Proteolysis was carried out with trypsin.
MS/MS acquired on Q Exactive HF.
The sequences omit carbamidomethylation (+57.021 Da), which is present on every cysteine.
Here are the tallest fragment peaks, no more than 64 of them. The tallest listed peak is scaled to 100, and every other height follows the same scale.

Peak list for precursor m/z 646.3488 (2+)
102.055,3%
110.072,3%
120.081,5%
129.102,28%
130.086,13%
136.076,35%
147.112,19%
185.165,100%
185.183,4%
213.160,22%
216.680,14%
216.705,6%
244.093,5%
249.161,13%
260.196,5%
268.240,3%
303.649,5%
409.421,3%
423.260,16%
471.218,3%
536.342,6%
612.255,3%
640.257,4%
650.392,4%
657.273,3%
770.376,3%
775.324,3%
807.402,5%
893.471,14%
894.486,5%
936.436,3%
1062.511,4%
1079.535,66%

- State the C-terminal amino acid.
  It is lysine (K).

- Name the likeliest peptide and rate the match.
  {"LVGENENLYLK": 0.99}

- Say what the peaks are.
  a(2) 185.165
y(9) 1079.535
imm Y 136.076
y(1)-H2O 129.102
b(2) 213.160
y(1) 147.112
y(3) 423.260
y(7) 893.471
y(1)-NH3 130.086
y(4) 536.342
y(2) 260.196
int(EN) 244.093
y(5) 650.392
y(9)-NH3 1062.511
int(NENL) 471.218
imm E 102.055

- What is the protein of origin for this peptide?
  Aminoglycoside O-phosphotransferase APH(3')-IIIa (aphA3, A0A7T1TW32), residues 34 to 44.

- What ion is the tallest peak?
  The ion observed at m/z 185.165 is a(2). It represents the first 2 residues (LV), charge 1+, minus CO.